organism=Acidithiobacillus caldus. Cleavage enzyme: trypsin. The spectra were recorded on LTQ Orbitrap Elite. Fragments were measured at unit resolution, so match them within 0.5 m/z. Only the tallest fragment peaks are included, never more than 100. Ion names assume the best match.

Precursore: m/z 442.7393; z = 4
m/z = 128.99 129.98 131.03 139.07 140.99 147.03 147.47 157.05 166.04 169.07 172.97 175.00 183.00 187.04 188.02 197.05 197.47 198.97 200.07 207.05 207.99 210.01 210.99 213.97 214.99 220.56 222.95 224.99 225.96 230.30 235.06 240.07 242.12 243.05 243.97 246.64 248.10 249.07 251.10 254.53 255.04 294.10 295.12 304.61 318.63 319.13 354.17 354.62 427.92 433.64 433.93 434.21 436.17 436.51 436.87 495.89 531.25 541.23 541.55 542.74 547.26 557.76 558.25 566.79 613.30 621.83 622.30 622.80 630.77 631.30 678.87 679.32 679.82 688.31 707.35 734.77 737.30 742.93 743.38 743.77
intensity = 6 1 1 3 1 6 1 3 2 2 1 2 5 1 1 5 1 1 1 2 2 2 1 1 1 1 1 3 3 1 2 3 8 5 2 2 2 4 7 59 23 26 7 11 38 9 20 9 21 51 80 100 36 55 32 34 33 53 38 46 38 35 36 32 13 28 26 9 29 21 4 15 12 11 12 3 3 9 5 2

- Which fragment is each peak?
  147.03	y1
255.04	b4^2+
294.10	b2
318.63	b5^2+
354.17	b6^2+
495.89	b12^3+
531.25	y8^2+
541.55	b13^3+
566.79	y9^2+
621.83	y10-H2O^2+
630.77	y10^2+
679.32	y5
688.31	y11^2+
707.35	b6
742.93	b12^2+

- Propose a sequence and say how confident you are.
  RHVDQALLREHEHK, probability 99%

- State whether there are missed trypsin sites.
  2 altogether: after R1 and R9.

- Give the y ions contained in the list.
  y1, y5, y8, y9, y10 and y11.

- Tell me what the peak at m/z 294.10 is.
  Ion: b2. m/z: 294.10. Corresponds to the first 2 residues (RH), charge 1+.

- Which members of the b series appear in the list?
  b2, b4, b5, b6, b12 and b13.